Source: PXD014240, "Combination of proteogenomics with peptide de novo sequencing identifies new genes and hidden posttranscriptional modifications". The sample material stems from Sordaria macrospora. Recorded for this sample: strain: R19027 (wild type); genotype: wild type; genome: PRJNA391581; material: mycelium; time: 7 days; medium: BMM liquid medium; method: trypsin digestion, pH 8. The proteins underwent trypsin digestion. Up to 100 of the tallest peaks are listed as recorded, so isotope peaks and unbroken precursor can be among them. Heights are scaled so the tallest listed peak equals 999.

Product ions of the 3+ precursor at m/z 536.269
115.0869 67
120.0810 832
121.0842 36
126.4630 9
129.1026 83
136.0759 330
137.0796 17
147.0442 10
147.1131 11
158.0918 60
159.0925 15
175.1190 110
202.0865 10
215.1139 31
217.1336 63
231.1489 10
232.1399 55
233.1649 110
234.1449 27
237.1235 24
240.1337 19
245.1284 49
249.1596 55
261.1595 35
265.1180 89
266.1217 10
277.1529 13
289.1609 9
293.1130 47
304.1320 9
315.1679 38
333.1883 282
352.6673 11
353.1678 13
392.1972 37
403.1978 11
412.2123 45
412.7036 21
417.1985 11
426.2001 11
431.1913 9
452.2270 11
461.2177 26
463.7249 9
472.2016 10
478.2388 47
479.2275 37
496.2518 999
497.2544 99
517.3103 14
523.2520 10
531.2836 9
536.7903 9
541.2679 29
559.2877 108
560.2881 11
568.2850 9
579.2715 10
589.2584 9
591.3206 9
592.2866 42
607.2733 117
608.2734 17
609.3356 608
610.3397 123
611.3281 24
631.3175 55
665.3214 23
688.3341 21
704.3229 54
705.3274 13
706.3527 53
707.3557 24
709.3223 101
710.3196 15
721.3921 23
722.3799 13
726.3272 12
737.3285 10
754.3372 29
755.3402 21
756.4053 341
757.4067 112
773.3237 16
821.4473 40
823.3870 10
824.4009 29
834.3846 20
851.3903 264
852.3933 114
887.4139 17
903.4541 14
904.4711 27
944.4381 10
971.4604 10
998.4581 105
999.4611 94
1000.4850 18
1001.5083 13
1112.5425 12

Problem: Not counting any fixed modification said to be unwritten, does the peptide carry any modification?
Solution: No reportable modification.

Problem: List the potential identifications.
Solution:
1. YEKGEPFFLYTGR - 99%

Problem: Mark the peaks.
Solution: 175.1190 y1+, 232.1399 y2+, 333.1883 y3+, 496.2518 y4+, 609.3356 y5+, 756.4053 y6+, 293.1130 b2+, 607.2733 b5+, 704.3229 b6+, 352.6673 b6++, 851.3903 b7+, 426.2001 b7++, 998.4581 b8+, 688.3341 b11++, 158.0918 y1-NH3+, 215.1139 y2-NH3+, 478.2388 y4-H2O+, 479.2275 y4-NH3+, 591.3206 y5-H2O+, 1112.5425 y9-NH3+, 403.1978 b3-H2O+, 589.2584 b5-H2O+, 417.1985 b7-H2O++, 265.1180 a2+, 217.1336 internal-PF-CO, 233.1649 internal-FL-CO, 245.1284 internal-PF, 249.1596 internal-LY-CO, 261.1595 internal-FL, 277.1529 internal-LY, 315.1679 internal-EKG, 392.1972 internal-PFF, 431.1913 internal-GEPF, 120.0810 imm. F, 136.0759 imm. Y, 121.0842 imm. F iso1, 137.0796 imm. Y iso1, 266.1217 a2+ iso1, 497.2544 y4+ iso1, 608.2734 b5+ iso1, 610.3397 y5+ iso1, 705.3274 b6+ iso1, 757.4067 y6+ iso1, 852.3933 b7+ iso1, 999.4611 b8+ iso1

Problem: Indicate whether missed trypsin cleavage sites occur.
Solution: After K3; 1 in total.